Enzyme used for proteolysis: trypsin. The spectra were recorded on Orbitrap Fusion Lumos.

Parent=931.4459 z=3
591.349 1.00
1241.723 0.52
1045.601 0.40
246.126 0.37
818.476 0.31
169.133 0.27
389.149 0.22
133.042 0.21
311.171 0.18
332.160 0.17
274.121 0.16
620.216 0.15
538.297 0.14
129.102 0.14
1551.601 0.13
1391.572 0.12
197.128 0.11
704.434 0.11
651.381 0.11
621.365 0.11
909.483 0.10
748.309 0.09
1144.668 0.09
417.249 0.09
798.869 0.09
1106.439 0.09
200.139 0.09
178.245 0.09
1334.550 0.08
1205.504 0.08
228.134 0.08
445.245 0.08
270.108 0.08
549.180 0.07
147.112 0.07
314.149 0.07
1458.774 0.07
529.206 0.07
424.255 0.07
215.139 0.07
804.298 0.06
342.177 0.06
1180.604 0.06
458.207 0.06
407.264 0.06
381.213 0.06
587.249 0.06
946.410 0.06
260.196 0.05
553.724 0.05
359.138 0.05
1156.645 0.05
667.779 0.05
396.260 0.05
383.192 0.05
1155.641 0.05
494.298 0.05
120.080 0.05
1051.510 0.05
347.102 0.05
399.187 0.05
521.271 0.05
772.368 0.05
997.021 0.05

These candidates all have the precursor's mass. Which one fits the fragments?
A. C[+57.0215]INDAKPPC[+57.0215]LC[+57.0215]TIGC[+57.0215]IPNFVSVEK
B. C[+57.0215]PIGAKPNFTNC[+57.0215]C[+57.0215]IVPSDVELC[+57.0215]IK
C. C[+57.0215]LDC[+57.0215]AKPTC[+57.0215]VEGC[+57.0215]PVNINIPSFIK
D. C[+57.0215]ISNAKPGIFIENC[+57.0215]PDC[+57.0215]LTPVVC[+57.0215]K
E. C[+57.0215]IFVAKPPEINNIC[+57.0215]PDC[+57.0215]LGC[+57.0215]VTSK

(C)
Ion matches (b and y): 3 for A, 3 for B, 25 for C, 2 for D and 3 for E.

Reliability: secure, 99%
Annotation: y5 = 591.349 | y11 = 1241.723 | y9 = 1045.601 | a2 = 246.126 | y7 = 818.476 | internal PV-CO = 169.133 | b3 = 389.149 | a1 = 133.042 | internal PVN = 311.171 | internal PSF = 332.160 | b2 = 274.121 | b5 = 620.216 | internal PVNIN = 538.297 | y1-H2O = 129.102 | b13 = 1551.601 | b12 = 1391.572 | internal PV = 197.128 | y6 = 704.434 | internal PVNINI = 651.381 | y11²⁺ = 621.365 | b6 = 748.309 | y10 = 1144.668 | b9 = 1106.439 | internal AK = 200.139 | b11 = 1334.550 | b10 = 1205.504 | internal NI = 228.134 | internal IPSF = 445.245 | b4 = 549.180 | y1 = 147.112 | internal PSF-H2O = 314.149 | y13 = 1458.774 | internal PVNI = 424.255 | internal NIN = 342.177 | internal PTC[+57.0215]V = 458.207 | y3 = 407.264 | internal PTC[+57.0215]VE = 587.249 | b8 = 946.410 | y2 = 260.196 | b9²⁺ = 553.724 | internal PTC[+57.0215] = 359.138 | b11²⁺ = 667.779 | y4 = 494.298 | imm(F) = 120.080 | internal DC[+57.0215]A = 347.102